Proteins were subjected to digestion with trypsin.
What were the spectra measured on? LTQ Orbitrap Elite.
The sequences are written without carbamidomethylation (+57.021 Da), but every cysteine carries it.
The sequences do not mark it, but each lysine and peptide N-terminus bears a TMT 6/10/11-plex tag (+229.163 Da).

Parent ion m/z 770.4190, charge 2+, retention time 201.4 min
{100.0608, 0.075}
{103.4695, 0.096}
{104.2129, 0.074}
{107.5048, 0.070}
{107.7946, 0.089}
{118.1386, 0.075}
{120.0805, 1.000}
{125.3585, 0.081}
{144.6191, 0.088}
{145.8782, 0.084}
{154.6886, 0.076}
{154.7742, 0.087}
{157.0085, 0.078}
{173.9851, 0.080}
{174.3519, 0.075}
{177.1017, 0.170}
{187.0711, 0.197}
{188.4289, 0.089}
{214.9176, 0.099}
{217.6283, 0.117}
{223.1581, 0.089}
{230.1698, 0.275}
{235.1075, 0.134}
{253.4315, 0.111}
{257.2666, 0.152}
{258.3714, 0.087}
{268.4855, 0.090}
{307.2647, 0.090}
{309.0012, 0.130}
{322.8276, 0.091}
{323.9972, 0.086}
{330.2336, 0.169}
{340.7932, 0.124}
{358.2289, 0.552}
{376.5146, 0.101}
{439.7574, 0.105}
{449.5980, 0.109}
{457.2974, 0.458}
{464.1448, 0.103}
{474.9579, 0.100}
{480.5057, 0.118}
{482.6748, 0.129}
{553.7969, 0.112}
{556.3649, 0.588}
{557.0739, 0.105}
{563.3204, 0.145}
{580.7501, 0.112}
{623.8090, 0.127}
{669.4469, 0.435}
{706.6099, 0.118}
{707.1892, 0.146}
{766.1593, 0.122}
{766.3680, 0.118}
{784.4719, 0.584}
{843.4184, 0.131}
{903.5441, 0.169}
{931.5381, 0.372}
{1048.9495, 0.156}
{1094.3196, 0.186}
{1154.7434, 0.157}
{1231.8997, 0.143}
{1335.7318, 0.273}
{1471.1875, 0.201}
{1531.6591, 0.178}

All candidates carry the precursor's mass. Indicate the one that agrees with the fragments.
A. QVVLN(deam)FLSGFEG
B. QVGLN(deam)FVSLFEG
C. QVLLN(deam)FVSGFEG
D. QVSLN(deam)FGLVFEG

A; QVVLN(deam)FLSGFEG.

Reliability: 90%
Matched peaks: 358.2289 (b1+) | 457.2974 (b2+) | 556.3649 (b3+) | 669.4469 (b4+) | 784.4719 (b5+) | 931.5381 (b6+) | 1335.7318 (b10+) | 187.0711 (y2-H2O+) | 330.2336 (a1+) | 903.5441 (a6+) | 120.0805 (imm(F)) | 230.1698 (whole tag)